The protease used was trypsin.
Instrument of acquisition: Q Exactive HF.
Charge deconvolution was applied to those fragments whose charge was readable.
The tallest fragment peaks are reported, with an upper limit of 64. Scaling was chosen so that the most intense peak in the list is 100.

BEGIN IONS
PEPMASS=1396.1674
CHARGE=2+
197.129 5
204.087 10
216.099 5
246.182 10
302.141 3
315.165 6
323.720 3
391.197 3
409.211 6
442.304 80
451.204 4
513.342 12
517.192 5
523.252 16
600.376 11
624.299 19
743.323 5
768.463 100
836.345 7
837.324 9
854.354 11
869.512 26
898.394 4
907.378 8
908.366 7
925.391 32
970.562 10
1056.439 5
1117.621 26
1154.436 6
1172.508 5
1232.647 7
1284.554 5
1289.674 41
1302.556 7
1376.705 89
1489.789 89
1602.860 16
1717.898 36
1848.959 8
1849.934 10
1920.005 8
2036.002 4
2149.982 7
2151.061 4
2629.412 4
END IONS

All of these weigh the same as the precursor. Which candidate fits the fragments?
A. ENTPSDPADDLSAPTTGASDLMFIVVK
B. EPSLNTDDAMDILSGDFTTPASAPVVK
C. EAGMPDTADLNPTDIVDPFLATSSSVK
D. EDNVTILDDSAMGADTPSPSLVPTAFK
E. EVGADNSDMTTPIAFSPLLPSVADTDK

Answer: B (EPSLNTDDAMDILSGDFTTPASAPVVK).

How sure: 99%
Annotation: internal-PV 197.129; internal-NT 216.099; y2 246.182; internal-SLN 315.165; b4-H2O 409.211; y4 442.304; y5 513.342; b5-H2O 523.252; y6 600.376; b6-H2O 624.299; y8 768.463; b8-H2O 854.354; y9 869.512; b9-H2O 925.391; y10 970.562; b10-H2O 1056.439; y11 1117.621; y12 1232.647; b12-H2O 1284.554; y13 1289.674; b12 1302.556; y14 1376.705; y15 1489.789; y16 1602.860; y17 1717.898; y18 1848.959; y19 1920.005